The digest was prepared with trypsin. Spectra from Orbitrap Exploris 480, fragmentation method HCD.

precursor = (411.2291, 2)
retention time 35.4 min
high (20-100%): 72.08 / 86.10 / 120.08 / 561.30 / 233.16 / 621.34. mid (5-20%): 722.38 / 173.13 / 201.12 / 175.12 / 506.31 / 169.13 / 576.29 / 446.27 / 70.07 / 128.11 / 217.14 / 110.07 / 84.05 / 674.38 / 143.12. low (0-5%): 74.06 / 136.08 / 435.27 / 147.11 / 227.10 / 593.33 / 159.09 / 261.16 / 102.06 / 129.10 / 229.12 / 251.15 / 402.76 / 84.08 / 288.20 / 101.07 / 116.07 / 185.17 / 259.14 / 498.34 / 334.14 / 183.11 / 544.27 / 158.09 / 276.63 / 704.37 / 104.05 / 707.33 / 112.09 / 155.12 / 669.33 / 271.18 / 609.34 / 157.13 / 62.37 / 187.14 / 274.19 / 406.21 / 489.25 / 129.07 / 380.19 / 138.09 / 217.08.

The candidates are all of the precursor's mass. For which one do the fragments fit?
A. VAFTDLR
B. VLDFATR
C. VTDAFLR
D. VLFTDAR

C (VTDAFLR). In terms of matched b and y ions, the counts are 3 for A, 2 for B, 7 for C and 2 for D.

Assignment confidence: 99%
Identified fragments:
* 72.08 = imm V
* 86.10 = imm L/I
* 120.08 = imm F
* 233.16 = internal FL-CO
* 621.34 = y5+
* 722.38 = y6+
* 173.13 = a2+
* 201.12 = b2+
* 175.12 = y1+
* 506.31 = y4+
* 74.06 = imm T
* 435.27 = y3+
* 261.16 = internal FL
* 288.20 = y2+
* 334.14 = internal DAF
* 183.11 = b2-H2O+
* 158.09 = y1-NH3+
* 704.37 = y6-H2O+
* 112.09 = imm R-NH3
* 271.18 = y2-NH3+
* 217.08 = internal TD